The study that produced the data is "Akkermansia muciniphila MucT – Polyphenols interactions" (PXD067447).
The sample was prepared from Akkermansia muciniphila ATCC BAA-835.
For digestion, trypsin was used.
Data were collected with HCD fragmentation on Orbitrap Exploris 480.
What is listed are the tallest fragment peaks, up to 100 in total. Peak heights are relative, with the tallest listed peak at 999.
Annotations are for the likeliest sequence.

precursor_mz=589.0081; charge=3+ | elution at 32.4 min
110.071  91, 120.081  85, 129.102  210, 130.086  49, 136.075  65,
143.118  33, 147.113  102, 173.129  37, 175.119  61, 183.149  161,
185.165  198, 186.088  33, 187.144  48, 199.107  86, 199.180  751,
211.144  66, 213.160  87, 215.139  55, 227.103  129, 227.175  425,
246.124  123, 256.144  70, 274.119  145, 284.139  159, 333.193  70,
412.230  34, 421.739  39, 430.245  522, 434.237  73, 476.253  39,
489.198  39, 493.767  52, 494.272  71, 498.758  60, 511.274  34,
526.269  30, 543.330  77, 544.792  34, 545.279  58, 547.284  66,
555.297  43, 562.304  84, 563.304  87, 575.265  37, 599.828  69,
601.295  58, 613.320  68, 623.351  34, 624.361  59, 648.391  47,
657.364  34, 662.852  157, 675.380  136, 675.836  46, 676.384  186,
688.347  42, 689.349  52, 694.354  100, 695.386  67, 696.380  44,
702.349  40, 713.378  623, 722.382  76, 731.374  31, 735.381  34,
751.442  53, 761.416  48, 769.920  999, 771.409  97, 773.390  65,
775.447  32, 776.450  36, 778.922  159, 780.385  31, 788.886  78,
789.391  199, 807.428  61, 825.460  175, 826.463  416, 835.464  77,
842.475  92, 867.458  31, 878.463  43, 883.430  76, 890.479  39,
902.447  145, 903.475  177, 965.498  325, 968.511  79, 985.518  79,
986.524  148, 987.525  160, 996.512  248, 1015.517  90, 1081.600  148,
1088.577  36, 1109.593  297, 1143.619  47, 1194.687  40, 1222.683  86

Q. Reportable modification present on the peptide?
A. No modifications to list.

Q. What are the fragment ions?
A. y1-H2O at 129.10, y1-NH3 at 130.09, y1 at 147.11, a2 at 199.18, b2 at 227.18, y2 at 333.19, y3 at 430.25, y4 at 543.33, y10++ at 613.32, y11++ at 662.85, y12++ at 713.38, y13++ at 769.92, y7 at 825.46, y14++ at 826.46, a11 at 1194.69, b11 at 1222.68

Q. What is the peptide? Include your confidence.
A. ILITVERDPANLPWK 99%

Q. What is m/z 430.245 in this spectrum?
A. m/z 430.245 is due to y3, that is, the last 3 residues (PWK), charge 1+.

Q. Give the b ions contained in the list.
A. b2 and b11.